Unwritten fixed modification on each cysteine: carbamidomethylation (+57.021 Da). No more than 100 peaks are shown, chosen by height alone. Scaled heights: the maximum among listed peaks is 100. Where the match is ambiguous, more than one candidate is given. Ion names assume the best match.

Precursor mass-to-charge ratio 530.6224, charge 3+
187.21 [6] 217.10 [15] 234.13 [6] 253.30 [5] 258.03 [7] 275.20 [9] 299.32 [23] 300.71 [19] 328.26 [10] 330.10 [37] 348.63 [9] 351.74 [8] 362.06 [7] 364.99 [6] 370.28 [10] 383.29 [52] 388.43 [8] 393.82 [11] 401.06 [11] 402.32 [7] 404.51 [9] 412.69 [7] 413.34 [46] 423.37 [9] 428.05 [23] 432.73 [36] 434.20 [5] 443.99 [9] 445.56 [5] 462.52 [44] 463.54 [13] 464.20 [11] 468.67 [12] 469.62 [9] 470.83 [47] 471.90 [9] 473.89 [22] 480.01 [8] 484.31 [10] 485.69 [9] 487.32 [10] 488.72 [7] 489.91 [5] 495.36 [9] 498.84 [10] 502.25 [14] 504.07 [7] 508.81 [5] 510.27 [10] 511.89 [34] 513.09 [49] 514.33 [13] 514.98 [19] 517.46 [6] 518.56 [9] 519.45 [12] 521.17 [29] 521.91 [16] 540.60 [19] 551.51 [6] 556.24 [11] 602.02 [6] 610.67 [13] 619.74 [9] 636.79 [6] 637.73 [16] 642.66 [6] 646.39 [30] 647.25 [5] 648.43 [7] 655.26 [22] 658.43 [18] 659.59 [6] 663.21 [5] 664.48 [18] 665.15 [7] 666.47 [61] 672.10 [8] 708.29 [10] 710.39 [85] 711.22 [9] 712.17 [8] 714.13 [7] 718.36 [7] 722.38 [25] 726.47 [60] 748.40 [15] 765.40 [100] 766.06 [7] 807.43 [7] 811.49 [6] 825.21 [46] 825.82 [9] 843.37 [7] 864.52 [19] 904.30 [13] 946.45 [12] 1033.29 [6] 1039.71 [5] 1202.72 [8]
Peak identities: 275.20 -> y2+ | 388.43 -> y3+ | 551.51 -> y4+ | 666.47 -> y5+ | 765.40 -> y6+ | 383.29 -> y6++ | 864.52 -> y7+ | 432.73 -> y7++ | 468.67 -> y8++ | 646.39 -> y12++ | 710.39 -> y13++ | 299.32 -> b3+ | 370.28 -> b4+ | 655.26 -> b7+ | 328.26 -> b7++ | 726.47 -> b8+ | 413.34 -> b9++ | 462.52 -> b10++ | 1039.71 -> b11+ | 658.43 -> b13++ | 722.38 -> b14++ | 648.43 -> y5-H2O+ | 748.40 -> y6-NH3+ | 423.37 -> b5-H2O+ | 404.51 -> b9-H2O++
Putative IDs:
1. GIQAAVDAVVDYLQK - near certain, 99%
Monoisotopic mass: 1588.8461 Da
Error: -0.4 ppm
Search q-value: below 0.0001
Measured neutral mass: 1588.845 Da
Order not fixed by the main ion series: G1-I2, A5-D7

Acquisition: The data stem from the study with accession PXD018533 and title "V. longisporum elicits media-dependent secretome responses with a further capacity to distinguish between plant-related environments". Source species: Verticillium longisporum. Recorded for this sample: strain: Vl43; material: culture supernatant (exoproteome); medium: simulated xylem medium; time: 4 days in test medium after 4 days pre-culture. The digesting enzyme was trypsin. Spectra from LTQ Orbitrap Velos, fragmentation method CID. MS2 resolution: low (0.5 m/z tolerance).